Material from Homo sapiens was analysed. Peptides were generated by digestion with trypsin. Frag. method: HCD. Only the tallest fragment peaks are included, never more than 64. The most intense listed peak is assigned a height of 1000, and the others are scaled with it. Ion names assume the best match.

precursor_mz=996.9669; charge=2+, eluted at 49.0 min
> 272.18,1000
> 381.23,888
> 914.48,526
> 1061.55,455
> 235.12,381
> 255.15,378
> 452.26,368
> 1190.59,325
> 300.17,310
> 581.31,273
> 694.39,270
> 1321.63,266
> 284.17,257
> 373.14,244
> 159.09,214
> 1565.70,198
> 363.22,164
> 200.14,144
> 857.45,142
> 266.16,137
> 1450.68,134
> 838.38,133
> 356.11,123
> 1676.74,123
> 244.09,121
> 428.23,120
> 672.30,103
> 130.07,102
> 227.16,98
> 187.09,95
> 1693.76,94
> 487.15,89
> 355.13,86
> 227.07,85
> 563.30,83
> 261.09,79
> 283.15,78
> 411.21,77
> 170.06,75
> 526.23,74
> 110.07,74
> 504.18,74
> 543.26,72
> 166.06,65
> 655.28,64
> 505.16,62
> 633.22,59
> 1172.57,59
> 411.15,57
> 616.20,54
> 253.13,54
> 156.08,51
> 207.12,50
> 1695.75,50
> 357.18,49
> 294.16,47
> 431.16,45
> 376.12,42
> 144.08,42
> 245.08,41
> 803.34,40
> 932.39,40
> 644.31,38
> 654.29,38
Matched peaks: 284.17: y2 +HK | 381.23: y3 +P | 452.26: y4 +A | 581.31: y5 +E | 694.39: y6 +I | 857.45: y7 +Y | 914.48: y8 +G | 1061.55: y9 +F | 1190.59: y10 +E | 1321.63: y11 +M | 1450.68: y12 +E | 1565.70: y13 +D | 1693.76: y14 +Q | 300.17: b2 +WI | 428.23: b3 +Q | 543.26: b4 +D | 672.30: b5 +E | 803.34: b6 +M | 932.39: b7 +E | 266.16: y2-H2O | 363.22: y3-H2O | 563.30: y5-H2O | 1676.74: y14-NH3 | 838.38: y14-H2O^2 | 411.21: b3-NH3 | 526.23: b4-NH3 | 654.29: b5-H2O | 655.28: b5-NH3 | 272.18: a2 | 644.31: a5 | 207.12: int. PH-CO | 227.07: int. DE-H2O | 235.12: int. PH | 244.09: int. QD | 245.08: int. DE | 261.09: int. EM | 355.13: int. QDE-H2O | 357.18: int. IQD | 373.14: int. QDE | 376.12: int. DEM | 504.18: int. QDEM | 505.16: int. DEME | 110.07: imm H | 159.09: imm W
Potential peptides:
* WIQDEMEFGYIEAPHK	0.99
PTMs: none; Mass error: +5.3 ppm; Protein match: Protein-arginine deiminase type-1 (PADI1, Q9ULC6); Location: 349-364; Measured neutral mass: 1991.919 Da; Order not fixed by the main ion series: W1-I2, H15-K16